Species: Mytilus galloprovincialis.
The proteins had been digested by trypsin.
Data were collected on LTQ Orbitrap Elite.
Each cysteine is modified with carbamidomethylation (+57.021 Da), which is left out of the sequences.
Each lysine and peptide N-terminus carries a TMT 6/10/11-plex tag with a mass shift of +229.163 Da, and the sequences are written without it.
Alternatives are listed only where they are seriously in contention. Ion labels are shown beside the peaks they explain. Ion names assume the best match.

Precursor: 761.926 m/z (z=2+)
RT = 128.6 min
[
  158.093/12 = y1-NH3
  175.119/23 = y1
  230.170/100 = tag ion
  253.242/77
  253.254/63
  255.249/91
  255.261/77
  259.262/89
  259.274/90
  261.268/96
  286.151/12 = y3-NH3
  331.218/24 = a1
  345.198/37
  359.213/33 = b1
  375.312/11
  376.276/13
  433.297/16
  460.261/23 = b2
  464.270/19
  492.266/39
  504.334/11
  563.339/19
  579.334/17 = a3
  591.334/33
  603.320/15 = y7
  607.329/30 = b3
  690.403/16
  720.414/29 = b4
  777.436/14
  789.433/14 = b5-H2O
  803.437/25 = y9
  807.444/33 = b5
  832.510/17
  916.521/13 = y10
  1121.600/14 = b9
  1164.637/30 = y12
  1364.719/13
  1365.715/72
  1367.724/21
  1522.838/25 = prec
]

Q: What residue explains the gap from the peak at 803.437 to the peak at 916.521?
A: A residue mass of 113.084, that of leucine or isoleucine (L/I), matches the observed gap of 113.084.

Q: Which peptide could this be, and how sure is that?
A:
#1 ETFLSLGGSVAGR (secure, 99%)
Looks chimeric with: DFVVSQLAGK (2+, m/z 761.46): y1 376.276, y2 433.297, b2 492.266, y3 504.334, b3 591.334, b4 690.403, b5 777.436, y6 832.510